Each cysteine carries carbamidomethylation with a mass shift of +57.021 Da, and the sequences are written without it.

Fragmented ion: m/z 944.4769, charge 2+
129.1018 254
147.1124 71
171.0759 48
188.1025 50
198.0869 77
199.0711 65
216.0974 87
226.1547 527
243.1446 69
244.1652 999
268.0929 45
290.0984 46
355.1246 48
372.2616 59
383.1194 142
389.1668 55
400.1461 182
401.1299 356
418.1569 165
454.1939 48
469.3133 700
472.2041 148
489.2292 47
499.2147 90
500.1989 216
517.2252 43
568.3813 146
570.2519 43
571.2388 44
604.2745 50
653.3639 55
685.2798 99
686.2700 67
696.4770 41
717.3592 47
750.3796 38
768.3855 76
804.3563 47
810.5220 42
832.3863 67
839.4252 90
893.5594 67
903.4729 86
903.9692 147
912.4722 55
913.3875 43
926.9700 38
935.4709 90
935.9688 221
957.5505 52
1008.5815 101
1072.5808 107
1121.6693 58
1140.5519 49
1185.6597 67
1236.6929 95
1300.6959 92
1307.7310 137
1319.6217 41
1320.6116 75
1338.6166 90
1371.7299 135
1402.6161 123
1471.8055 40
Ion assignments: y(1) 147.1124 | y(2) 244.1652 | y(3) 372.2616 | y(4) 469.3133 | y(5) 568.3813 | y(6) 696.4770 | y(7) 810.5220 | y(8) 957.5505 | y(9) 1072.5808 | y(10) 1185.6597 | y(11) 1300.6959 | y(12) 1371.7299 | b(2) 216.0974 | b(4) 418.1569 | b(5) 517.2252 | y(1)-H2O 129.1018 | y(2)-H2O 226.1547 | y(8)-CH4SO 893.5594 | y(9)-CH4SO 1008.5815 | y(10)-CH4SO 1121.6693 | y(11)-CH4SO 1236.6929 | y(12)-CH4SO 1307.7310 | b(2)-H2O 198.0869 | b(2)-NH3 199.0711 | b(4)-H2O 400.1461 | b(4)-NH3 401.1299 | b(5)-H2O 499.2147 | b(5)-NH3 500.1989 | b(6)-H2O 570.2519 | b(6)-NH3 571.2388 | b(7)-H2O 685.2798 | b(9)-H2O 913.3875 | b(13)-NH3 1402.6161 | a(2) 188.1025 | a(5) 489.2292 | prec-CH4SO²⁺ 912.4722 | prec-H2O²⁺ 935.4709 | prec-NH3²⁺ 935.9688 | internal NK 243.1446 | internal SSD 290.0984 | internal SSDV 389.1668
Suggested sequence: QSSDVADIDM[+15.9949]NKVPKPK
Probability correct: 99%
Mods: oxidation on M10 | Molecular formula: C79H134N22O29S | Monoisotopic mass: 1886.9408 Da | Precursor mass error: -0.8 ppm | Backbone bonds with an ion: 14 of 16 | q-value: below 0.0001 | Species: Prevotella intermedia | Stretches of unproven order: Q1-S2, S3-D4

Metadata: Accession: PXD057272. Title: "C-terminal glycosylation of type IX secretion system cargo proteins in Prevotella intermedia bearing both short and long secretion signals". Species: Prevotella intermedia ATCC 25611 = DSM 20706. Recorded for this sample: strain: ATCC 25611; medium: brain-heart infusion and tryptic soy broth with hemin, vitamin K and cysteine; time: 24 h growth. Protease: trypsin. Measurements were performed with Orbitrap Fusion Lumos as the instrument.